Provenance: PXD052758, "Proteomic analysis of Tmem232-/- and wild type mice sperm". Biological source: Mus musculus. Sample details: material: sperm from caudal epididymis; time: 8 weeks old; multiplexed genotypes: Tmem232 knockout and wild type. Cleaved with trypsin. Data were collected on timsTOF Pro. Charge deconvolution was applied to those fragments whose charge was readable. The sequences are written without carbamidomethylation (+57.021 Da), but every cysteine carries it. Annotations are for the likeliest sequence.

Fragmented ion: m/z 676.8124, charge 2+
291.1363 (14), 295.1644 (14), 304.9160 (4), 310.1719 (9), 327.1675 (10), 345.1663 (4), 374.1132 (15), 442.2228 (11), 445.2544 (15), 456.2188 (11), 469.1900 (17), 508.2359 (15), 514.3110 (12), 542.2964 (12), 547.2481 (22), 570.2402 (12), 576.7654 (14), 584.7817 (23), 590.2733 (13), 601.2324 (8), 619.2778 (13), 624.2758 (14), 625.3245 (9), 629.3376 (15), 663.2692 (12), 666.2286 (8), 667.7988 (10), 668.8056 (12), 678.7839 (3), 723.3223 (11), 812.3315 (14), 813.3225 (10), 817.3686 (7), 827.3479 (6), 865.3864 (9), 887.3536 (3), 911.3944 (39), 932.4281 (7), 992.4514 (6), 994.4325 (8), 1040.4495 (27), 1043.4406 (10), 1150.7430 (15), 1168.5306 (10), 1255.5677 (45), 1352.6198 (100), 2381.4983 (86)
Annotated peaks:
310.1719 y(2) +YK
812.3315 y(6)
911.3944 y(7) +V
1040.4495 y(8) +E
1168.5306 y(9) +K
584.7817 y(9)²⁺
1255.5677 y(10) +S
442.2228 b(4)
1043.4406 b(9)
619.2778 y(10)-H2O²⁺
667.7988 prec-H2O²⁺
1352.6198 prec
Best candidate: PSKEVEEDEYK
Conf.: high
Modified residues: none; Chemical formula: C58H89N13O24; Calculated monoisotopic mass: 1351.6143 Da; Precursor error: -3.0 ppm; Share of listed intensity explained: 41%; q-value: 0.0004; Protein: Endoplasmin (Hsp90b1, P08113); Order taken from the database: E6-E9, Y10-K11